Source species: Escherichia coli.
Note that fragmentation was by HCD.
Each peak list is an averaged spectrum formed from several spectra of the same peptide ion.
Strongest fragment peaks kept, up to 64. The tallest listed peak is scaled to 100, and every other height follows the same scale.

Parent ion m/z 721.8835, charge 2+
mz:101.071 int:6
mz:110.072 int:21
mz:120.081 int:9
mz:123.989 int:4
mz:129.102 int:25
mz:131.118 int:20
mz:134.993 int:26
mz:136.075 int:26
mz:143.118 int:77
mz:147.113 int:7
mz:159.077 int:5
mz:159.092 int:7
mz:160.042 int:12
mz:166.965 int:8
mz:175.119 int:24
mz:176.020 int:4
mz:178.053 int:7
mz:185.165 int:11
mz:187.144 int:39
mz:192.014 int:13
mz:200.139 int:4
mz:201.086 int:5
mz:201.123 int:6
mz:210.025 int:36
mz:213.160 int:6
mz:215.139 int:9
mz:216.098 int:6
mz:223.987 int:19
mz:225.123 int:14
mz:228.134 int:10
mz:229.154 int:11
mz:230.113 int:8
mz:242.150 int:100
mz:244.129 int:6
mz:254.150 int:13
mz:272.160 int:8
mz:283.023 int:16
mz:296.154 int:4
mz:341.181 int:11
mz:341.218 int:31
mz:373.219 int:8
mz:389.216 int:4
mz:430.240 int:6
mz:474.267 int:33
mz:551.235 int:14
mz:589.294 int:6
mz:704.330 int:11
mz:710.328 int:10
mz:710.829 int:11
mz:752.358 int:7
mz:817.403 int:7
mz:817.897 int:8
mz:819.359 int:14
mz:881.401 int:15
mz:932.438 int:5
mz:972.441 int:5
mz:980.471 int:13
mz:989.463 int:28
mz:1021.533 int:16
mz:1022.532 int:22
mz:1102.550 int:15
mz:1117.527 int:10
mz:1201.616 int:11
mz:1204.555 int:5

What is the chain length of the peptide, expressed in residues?
Length: 13 residues.

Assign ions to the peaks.
147.113 y1 +K, 389.216 y3 +NQ, 704.330 y6 +SNN, 819.359 y7 +D, 932.438 y8 +I, 989.463 y9 +G, 1102.550 y10 +I, 1201.616 y11 +V, 242.150 b2 +LQ, 341.218 b3 +V, 129.102 y1-H2O, 972.441 y9-NH3, 225.123 b2-NH3, 101.071 Q immonium

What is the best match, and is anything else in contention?
LQVIGIDSNNNQK
How sure: secure

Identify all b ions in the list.
b2 and b3.

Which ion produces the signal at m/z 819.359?
The peak at m/z 819.359 comes from y7, that is, the last 7 residues (DSNNNQK), charge 1+.

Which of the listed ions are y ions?
y1, y3, y6, y7, y8, y9, y10 and y11.